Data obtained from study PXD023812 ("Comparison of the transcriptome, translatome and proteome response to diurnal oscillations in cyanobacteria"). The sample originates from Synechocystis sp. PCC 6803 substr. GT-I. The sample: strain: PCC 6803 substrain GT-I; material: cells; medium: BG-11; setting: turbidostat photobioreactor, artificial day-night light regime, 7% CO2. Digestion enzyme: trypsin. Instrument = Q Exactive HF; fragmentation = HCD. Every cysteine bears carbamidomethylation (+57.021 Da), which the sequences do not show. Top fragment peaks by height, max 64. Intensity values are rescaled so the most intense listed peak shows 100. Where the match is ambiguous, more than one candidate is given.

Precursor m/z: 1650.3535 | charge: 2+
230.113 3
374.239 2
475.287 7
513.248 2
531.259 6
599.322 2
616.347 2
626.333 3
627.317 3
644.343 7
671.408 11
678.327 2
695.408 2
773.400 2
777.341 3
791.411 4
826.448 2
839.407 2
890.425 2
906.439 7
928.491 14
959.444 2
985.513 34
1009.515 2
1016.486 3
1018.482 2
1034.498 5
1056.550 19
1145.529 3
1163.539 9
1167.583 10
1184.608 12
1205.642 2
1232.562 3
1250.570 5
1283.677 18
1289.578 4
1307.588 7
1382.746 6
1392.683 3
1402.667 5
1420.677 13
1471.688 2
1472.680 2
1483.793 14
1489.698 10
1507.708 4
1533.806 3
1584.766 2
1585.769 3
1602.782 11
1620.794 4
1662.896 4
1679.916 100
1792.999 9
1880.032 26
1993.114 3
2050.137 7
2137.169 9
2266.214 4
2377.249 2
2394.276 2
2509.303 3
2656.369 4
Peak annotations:
374.239 → y3+
475.287 → y4+
671.408 → y6+
928.491 → y8+
985.513 → y9+
1056.550 → y10+
1184.608 → y11+
1283.677 → y12+
1382.746 → y13+
1483.793 → y14+
1679.916 → y16+
1792.999 → y17+
1880.032 → y18+
1993.114 → y19+
2050.137 → y20+
2137.169 → y21+
2266.214 → y22+
2394.276 → y23+
2509.303 → y24+
2656.369 → y25+
531.259 → b5+
644.343 → b6+
791.411 → b7+
906.439 → b8+
1034.498 → b9+
1163.539 → b10+
1250.570 → b11+
1307.588 → b12+
1420.677 → b13+
1507.708 → b14+
1620.794 → b15+
1167.583 → y11-NH3+
1662.896 → y16-NH3+
2377.249 → y23-NH3+
513.248 → b5-H2O+
626.333 → b6-H2O+
627.317 → b6-NH3+
773.400 → b7-H2O+
1016.486 → b9-H2O+
1145.529 → b10-H2O+
1232.562 → b11-H2O+
1289.578 → b12-H2O+
1402.667 → b13-H2O+
1489.698 → b14-H2O+
1602.782 → b15-H2O+
616.347 → a6+
1392.683 → a13+
230.113 → int TQ
Possible peptides:
1. LGMTQIFDQESGISIPVTVVQAGPCPVTQVK (confidence 0.99)
Modified residues: only the fixed ones
Theoretical neutral mass: 3298.6941 Da
Error: -0.5 ppm
Backbone bonds with an ion: 21 of 30
Source protein: Large ribosomal subunit protein uL3 (rplC, P73320)
Protein positions: 10-40
Residues whose order the peaks leave open: L1-Q5, P16-V17, P24-C25, P26-V27, Q29-K31